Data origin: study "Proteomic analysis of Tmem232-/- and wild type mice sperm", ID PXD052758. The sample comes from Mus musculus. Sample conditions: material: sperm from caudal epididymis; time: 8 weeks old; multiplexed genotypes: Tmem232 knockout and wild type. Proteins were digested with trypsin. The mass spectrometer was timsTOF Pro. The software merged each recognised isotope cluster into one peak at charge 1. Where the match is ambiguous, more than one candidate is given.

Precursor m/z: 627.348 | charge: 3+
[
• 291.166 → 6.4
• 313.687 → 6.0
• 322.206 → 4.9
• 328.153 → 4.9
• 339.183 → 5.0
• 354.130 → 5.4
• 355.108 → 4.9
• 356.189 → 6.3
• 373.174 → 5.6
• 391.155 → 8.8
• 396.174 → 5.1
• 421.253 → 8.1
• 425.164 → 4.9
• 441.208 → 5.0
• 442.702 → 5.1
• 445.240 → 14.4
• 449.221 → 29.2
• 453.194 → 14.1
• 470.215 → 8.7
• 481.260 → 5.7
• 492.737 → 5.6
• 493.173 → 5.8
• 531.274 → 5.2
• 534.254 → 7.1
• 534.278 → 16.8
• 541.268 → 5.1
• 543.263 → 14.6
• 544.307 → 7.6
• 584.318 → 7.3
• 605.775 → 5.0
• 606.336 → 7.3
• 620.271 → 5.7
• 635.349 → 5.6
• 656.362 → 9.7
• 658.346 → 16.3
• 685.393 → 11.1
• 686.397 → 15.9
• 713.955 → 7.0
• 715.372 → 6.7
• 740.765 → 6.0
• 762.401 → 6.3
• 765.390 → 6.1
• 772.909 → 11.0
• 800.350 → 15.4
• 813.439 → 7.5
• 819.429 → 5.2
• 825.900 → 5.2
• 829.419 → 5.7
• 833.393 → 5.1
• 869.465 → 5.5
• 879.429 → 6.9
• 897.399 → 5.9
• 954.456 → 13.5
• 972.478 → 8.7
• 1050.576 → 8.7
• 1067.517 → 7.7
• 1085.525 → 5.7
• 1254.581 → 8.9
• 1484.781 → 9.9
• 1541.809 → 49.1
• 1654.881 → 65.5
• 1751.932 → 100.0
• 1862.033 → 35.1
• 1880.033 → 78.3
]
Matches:
1) KPLGSSTAAPQ[Deamidated]RPIATQR | 35%
2) none of these | 65%
Observed mass: 1879.022 Da
Peak annotations:
[
• 291.166 → 6.4 = none
• 313.687 → 6.0 = none
• 322.206 → 4.9 = b3-NH3
• 328.153 → 4.9 = none
• 339.183 → 5.0 = none
• 354.130 → 5.4 = none
• 355.108 → 4.9 = none
• 356.189 → 6.3 = none
• 373.174 → 5.6 = none
• 391.155 → 8.8 = none
• 396.174 → 5.1 = none
• 421.253 → 8.1 = y7^2+
• 425.164 → 4.9 = none
• 441.208 → 5.0 = none
• 442.702 → 5.1 = none
• 445.240 → 14.4 = none
• 449.221 → 29.2 = none
• 453.194 → 14.1 = none
• 470.215 → 8.7 = none
• 481.260 → 5.7 = none
• 492.737 → 5.6 = none
• 493.173 → 5.8 = none
• 531.274 → 5.2 = none
• 534.254 → 7.1 = none
• 534.278 → 16.8 = none
• 541.268 → 5.1 = none
• 543.263 → 14.6 = none
• 544.307 → 7.6 = none
• 584.318 → 7.3 = none
• 605.775 → 5.0 = none
• 606.336 → 7.3 = none
• 620.271 → 5.7 = none
• 635.349 → 5.6 = none
• 656.362 → 9.7 = none
• 658.346 → 16.3 = none
• 685.393 → 11.1 = y6
• 686.397 → 15.9 = none
• 713.955 → 7.0 = none
• 715.372 → 6.7 = none
• 740.765 → 6.0 = none
• 762.401 → 6.3 = y15-H2O^2+
• 765.390 → 6.1 = none
• 772.909 → 11.0 = none
• 800.350 → 15.4 = none
• 813.439 → 7.5 = b9
• 819.429 → 5.2 = y16-NH3^2+
• 825.900 → 5.2 = none
• 829.419 → 5.7 = none
• 833.393 → 5.1 = none
• 869.465 → 5.5 = none
• 879.429 → 6.9 = none
• 897.399 → 5.9 = none
• 954.456 → 13.5 = none
• 972.478 → 8.7 = none
• 1050.576 → 8.7 = y9-NH3
• 1067.517 → 7.7 = none
• 1085.525 → 5.7 = none
• 1254.581 → 8.9 = none
• 1484.781 → 9.9 = y14
• 1541.809 → 49.1 = y15
• 1654.881 → 65.5 = y16
• 1751.932 → 100.0 = y17
• 1862.033 → 35.1 = none
• 1880.033 → 78.3 = parent
]